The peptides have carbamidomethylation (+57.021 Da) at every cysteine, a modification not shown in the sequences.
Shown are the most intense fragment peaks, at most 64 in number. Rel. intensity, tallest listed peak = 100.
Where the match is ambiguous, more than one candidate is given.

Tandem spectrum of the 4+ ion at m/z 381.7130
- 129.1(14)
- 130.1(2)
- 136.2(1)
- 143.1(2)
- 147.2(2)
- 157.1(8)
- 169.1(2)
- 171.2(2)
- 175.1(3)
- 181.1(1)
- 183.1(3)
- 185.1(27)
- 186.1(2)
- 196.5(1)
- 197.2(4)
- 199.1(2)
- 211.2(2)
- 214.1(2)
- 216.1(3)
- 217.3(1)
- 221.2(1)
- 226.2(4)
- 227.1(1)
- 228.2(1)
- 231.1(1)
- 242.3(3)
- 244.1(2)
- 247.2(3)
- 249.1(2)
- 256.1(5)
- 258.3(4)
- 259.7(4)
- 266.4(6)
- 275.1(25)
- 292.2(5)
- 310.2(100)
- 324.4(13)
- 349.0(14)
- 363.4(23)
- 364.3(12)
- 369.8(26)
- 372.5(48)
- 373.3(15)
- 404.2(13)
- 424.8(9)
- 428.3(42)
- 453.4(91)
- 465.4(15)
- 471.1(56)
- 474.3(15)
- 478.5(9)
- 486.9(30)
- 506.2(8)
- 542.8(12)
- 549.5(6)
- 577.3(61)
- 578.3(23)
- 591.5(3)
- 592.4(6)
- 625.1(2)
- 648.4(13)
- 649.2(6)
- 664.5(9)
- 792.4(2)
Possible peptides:
#1 IKVVHVNDSKNDR 50%
#2 LKVVHVNDSKNDR 50%
Identified fragments (best match): 175.1 = y1, 404.2 = y3, 310.2 = y5++, 424.8 = y7++, 474.3 = y8++, 542.8 = y9++, 592.4 = y10++, 428.3 = y11+++, 471.1 = y12+++, 242.3 = b2, 171.2 = b3++, 577.3 = b5, 453.4 = b8++, 157.1 = y1-H2O, 214.1 = a2, 578.3 = b5 M+1

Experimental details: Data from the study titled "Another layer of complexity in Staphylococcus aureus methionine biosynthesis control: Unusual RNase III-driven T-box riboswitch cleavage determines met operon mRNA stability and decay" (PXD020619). The biological material was derived from Staphylococcus aureus subsp. aureus str. Newman. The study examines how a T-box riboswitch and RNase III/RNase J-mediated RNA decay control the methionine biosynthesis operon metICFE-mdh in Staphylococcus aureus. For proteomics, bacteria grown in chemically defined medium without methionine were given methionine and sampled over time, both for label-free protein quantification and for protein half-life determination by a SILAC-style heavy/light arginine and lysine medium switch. The sample: strain: Newman; material: cells; medium: chemically defined medium without methionine; treatment: methionine addition after methionine deprivation; dose: 10 mM methionine. The digestion used trypsin. Fragment masses are of low resolution, good to about 0.5 m/z.